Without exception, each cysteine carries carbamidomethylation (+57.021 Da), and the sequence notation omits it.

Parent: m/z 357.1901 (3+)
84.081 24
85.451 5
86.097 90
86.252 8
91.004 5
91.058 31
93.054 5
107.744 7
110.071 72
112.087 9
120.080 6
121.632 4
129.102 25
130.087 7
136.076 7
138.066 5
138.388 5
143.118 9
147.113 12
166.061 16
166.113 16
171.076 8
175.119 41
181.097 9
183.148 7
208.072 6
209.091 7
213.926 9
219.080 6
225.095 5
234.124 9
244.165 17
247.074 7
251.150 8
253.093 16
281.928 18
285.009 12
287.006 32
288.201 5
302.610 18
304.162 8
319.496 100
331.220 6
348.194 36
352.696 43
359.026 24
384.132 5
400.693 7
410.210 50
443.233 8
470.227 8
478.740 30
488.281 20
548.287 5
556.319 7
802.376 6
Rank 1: IHDMIERR (99%)
Elemental formula: C44H76N16O13S
Monoisotopic mass: 1068.5498 Da
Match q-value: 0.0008
Protein match: RNA helicase (ASPBRDRAFT_378472, A0A1L9UVV3)
Measured neutral mass: 1068.548 Da
Order taken from the database: M4-E6
Fragment matches:
175.12  y1+
331.22  y2+
166.11  y2++
352.70  y5++
410.21  y6++
478.74  y7++
319.50  y7+++
251.15  b2+
443.23  y3-NH3+
556.32  y4-NH3+
470.23  y7-NH3++
384.13  internal HDM
86.10  L/I immonium
110.07  H immonium
112.09  R-NH3 immonium

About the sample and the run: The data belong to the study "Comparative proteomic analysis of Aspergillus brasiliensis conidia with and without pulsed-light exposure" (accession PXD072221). Biological source: Aspergillus brasiliensis CBS 101740. Conditions of this sample: strain: CBS 101740; material: conidia; treatment: untreated control; dose: 0 J/cm2. Proteolysis: trypsin. MS instrument: Q Exactive HF.